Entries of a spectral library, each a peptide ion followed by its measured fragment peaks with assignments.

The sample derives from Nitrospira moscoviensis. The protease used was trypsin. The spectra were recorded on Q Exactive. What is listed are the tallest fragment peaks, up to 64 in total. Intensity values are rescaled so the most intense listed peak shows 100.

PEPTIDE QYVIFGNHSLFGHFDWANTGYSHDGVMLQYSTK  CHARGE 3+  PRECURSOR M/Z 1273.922
264.133:62 a2+
274.117:40 b2-H2O+
292.128:78 b2+
335.191:50 y3+
346.176:10
373.186:32 b3-H2O+
374.168:42 b3-NH3+
391.196:100 b3+
457.182:12 internal GHFD
459.259:9
486.271:11 b4-H2O+
487.254:20 b4-NH3+
498.256:48 y4+
504.279:11 b4+
608.305:13 y5-H2O+
609.289:20 y5-NH3+
626.314:25 y5+
656.312:9
739.391:29 y6+
804.383:11
844.389:9
870.434:41 y7+
872.913:9 b15-H2O++
873.413:15 b15-NH3++
941.437:11
942.438:17 b8-NH3+
944.439:9
959.477:9 b8+
969.478:10
1001.477:10 b17-H2O++
1002.459:13
1026.524:55 y9+
1029.473:15 y18++
1059.481:10
1112.484:9
1124.538:10 y10-NH3+
1141.556:35 y10+
1202.526:10
1260.572:9
1262.590:16 b22-H2O++
1262.903:13
1268.914:10
1278.618:26 y11+
1289.627:13 b11-NH3+
1346.651:11 b12-NH3+
1347.630:10 y12-H2O+
1365.626:26 y12+
1372.622:9
1389.115:11 b24-NH3++
1431.638:9
1453.151:9
1500.696:13
1577.180:10
1585.722:25 y14+
1586.176:9
1586.704:14
1654.244:9
1659.228:15
1687.764:10
1746.787:13
1765.803:12
1800.811:12 y16+
1871.838:10 y17+
2057.916:10 y18+
Assignment confidence: very strong